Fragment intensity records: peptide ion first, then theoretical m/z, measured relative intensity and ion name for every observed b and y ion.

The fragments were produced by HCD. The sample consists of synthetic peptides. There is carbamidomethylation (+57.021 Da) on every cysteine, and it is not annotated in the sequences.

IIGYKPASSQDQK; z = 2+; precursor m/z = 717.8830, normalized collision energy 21
• 147.113;110 (y1)
• 227.175;130 (b2)
• 275.171;480 (y2)
• 447.260;220 (b4)
• 494.757;100 (y9^2)
• 575.355;270 (b5)
• 604.799;460 (y11^2)
• 605.289;370 (y5)
• 661.341;160 (y12^2)
• 692.321;170 (y6)
• 860.411;1000 (y8)
• 988.506;190 (y9)
• 1160.595;550 (b11)
• 1208.591;140 (y11)

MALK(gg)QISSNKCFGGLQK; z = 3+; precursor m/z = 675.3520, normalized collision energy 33
• 147.113;890 (y1)
• 203.085;690 (b2)
• 275.171;150 (y2)
• 469.250;160 (y8^2)
• 502.298;420 (y5)
• 526.271;280 (y9^2)
• 558.307;220 (b4)
• 608.329;230 (b10^2)
• 613.303;420 (y11^2)
• 649.367;590 (y6)
• 669.845;230 (y12^2)
• 733.875;380 (y13^2)
• 809.397;680 (y7)
• 854.944;1000 (y14^2)
• 911.486;370 (y15^2)
• 939.472;180 (b16^2)
• 947.004;270 (y16^2)
• 1138.567;200 (y10)
• 1225.599;450 (y11)
• 1466.742;190 (y13)

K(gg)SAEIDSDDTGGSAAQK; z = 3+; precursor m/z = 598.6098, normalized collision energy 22
• 147.113;60 (y1)
• 275.171;40 (y2)
• 309.664;10 (y7^2)
• 330.177;30 (b2)
• 346.208;50 (y3)
• 360.188;170 (y8^2)
• 379.688;70 (b6^2)
• 401.214;30 (b3)
• 417.246;60 (y4)
• 417.701;40 (y9^2)
• 423.204;50 (b7^2)
• 475.215;20 (y10^2)
• 480.717;80 (b8^2)
• 504.278;80 (y5)
• 518.731;60 (y11^2)
• 530.257;130 (b4)
• 538.231;220 (b9^2)
• 561.299;320 (y6)
• 576.244;30 (y12^2)
• 588.754;580 (b10^2)
• 617.265;80 (b11^2)
• 618.321;1000 (y7)
• 632.786;20 (y13^2)
• 643.341;230 (b5)
• 645.776;30 (b12^2)
• 689.292;20 (b13^2)
• 719.368;280 (y8)
• 724.810;20 (b14^2)
• 758.368;200 (b6)
• 760.329;30 (b15^2)
• 824.358;30 (b16^2)
• 834.395;160 (y9)
• 845.400;60 (b7)
• 949.422;60 (y10)
• 960.427;90 (b8)
• 1036.454;30 (y11)
• 1075.454;130 (b9)

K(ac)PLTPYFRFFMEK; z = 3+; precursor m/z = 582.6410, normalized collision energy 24
• 147.113;60 (y1)
• 268.166;80 (b2)
• 276.155;20 (y2)
• 381.250;80 (b3)
• 482.297;20 (b4)
• 584.286;10 (y8^2)
• 632.813;170 (y9^2)
• 670.364;30 (b10^2)
• 683.337;260 (y10^2)
• 735.884;90 (b11^2)
• 739.879;390 (y11^2)
• 788.405;1000 (y12^2)
• 800.405;190 (b12^2)
• 1264.618;50 (y9)

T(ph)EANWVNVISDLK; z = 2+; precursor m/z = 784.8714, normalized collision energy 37
• 147.113;450 (y1)
• 260.197;800 (y2)
• 375.224;250 (y3)
• 462.256;940 (y4)
• 575.340;910 (y5)
• 674.408;390 (y6)
• 788.451;1000 (y7)
• 887.520;860 (y8)
• 1073.599;300 (y9)
• 1187.642;660 (y10)
• 1258.679;230 (y11)

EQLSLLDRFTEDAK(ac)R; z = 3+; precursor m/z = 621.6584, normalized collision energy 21
• 175.119;10 (y1)
• 258.108;150 (b2)
• 330.669;20 (y5^2)
• 345.224;10 (y2)
• 371.193;40 (b3)
• 381.193;30 (y6^2)
• 416.262;50 (y3)
• 531.289;90 (y4)
• 532.778;70 (y8^2)
• 590.291;400 (y9^2)
• 646.833;850 (y10^2)
• 660.331;140 (y5)
• 703.375;440 (y11^2)
• 746.891;1000 (y12^2)
• 761.379;90 (y6)
• 803.433;650 (y13^2)
• 908.447;20 (y7)

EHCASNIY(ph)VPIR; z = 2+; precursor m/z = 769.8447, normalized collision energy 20
• 175.119;120 (y1)
• 267.109;680 (b2)
• 385.256;1000 (y3)
• 427.139;180 (b3)
• 484.324;150 (y4)
• 498.177;190 (b4)
• 636.794;160 (y10^2)
• 699.252;130 (b6)
• 705.323;130 (y11^2)
• 727.354;500 (y5)
• 812.336;370 (b7)
• 840.438;150 (y6)
• 1041.513;430 (y8)
• 1112.550;330 (y9)
• 1154.434;360 (b9)
• 1272.581;690 (y10)